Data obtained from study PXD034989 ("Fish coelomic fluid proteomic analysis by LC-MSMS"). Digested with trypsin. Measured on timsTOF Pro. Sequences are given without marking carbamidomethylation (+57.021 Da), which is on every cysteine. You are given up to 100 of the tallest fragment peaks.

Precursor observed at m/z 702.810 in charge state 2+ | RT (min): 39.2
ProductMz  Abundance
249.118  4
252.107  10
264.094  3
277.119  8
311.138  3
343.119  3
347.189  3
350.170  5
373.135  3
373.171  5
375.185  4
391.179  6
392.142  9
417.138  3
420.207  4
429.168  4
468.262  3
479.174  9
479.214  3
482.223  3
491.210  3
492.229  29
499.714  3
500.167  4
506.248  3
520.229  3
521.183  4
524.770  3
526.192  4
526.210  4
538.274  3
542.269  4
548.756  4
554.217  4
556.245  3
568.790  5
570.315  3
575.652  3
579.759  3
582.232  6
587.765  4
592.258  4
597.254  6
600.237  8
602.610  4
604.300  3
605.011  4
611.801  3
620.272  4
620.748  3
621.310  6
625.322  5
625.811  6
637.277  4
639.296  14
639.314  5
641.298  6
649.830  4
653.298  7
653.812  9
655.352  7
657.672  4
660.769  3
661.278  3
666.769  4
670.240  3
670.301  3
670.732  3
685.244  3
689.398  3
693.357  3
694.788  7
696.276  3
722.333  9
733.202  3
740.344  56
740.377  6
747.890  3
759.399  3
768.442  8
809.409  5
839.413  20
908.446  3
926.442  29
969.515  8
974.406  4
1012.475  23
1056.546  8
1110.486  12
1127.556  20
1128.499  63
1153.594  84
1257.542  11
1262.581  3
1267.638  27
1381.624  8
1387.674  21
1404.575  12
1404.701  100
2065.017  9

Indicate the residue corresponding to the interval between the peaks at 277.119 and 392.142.
Peak-to-peak difference 115.023; matches aspartate (D), residue mass 115.027.

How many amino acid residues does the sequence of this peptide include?
The peptide is 12 residues long.

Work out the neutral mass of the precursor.
Neutral mass = 2 × (m/z − 1.00728) = 1403.605 Da.

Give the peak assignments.
249.118	a2
277.119	b2
350.170	int. TFT
373.171	y3-H2O
375.185	int. SSVT
391.179	y3
392.142	b3
420.207	y7++
479.174	b4
479.214	int. TFTE
492.229	y4
556.245	y10-NH3++
620.272	y11-H2O++
639.296	y5
722.333	y6-H2O
740.344	y6
839.413	y7
908.446	y8-H2O
926.442	y8
1110.486	y10-H2O
1128.499	y10
1257.542	y11

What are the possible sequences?
FEDSSVTFTEDK, 0.99
Apparently also in the isolation window: HNPSNSILFYGR [z=2] - b2 252.107, y4 542.269, y5 655.352, y8 969.515, y9 1056.546, y10 1153.594, y11 1267.638